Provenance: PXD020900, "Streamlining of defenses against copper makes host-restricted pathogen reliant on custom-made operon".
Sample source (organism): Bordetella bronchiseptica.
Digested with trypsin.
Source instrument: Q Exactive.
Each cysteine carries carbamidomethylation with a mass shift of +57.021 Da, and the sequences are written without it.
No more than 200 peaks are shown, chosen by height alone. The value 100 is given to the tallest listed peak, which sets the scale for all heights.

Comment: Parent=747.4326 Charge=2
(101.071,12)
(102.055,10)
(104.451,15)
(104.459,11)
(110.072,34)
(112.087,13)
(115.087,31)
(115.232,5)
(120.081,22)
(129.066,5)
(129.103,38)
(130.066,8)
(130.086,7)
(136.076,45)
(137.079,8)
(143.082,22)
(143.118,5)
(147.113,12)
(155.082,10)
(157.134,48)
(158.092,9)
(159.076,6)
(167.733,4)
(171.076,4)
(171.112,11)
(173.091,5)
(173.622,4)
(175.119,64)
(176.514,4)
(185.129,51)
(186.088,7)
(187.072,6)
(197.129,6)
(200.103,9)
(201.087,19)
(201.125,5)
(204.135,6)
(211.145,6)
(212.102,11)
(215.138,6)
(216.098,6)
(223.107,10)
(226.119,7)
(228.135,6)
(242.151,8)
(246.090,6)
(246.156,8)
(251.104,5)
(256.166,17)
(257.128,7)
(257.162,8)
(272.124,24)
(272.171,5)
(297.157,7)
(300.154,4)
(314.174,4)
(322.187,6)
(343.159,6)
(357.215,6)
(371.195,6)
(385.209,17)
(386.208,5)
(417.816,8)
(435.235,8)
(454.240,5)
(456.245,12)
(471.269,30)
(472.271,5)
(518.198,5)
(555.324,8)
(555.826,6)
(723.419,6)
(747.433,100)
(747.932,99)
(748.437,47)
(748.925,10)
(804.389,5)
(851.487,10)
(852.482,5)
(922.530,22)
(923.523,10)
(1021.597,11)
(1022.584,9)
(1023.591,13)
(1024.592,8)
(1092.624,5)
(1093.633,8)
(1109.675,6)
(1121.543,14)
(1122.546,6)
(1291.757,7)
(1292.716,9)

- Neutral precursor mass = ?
  1492.851 Da, from (m/z − 1.00728) × 2.

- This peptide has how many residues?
  It has 14 residues.

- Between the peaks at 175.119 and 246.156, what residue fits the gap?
  Gap 71.037: alanine (A), residue mass 71.037.

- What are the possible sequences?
  ALAEAVAQLRPQAR
P(correct): 99%

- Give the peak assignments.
  Imm-Q 101.07, Imm-E 102.06, Imm-R-NH3 112.09, a2 157.13, y1-NH3 158.09, y1 175.12, b2 185.13, int(AVA) 242.15, y2 246.16, b3 256.17, int(AEA) 272.12, int(PQA) 297.16, int(EAV) 300.15, int(LAE) 314.17, a4 357.22, int(AEAV) 371.20, b4 385.21, y4-NH3 454.24, b5 456.25, y4 471.27, y4 M+1 472.27, p²⁺ 747.43, p²⁺ M+1 747.93, p²⁺ M+2 748.44, y7-NH3 851.49, y8-NH3 922.53, y9-NH3 1021.60, b10 1023.59, b10 M+1 1024.59, y10-NH3 1092.62, y12-NH3 1292.72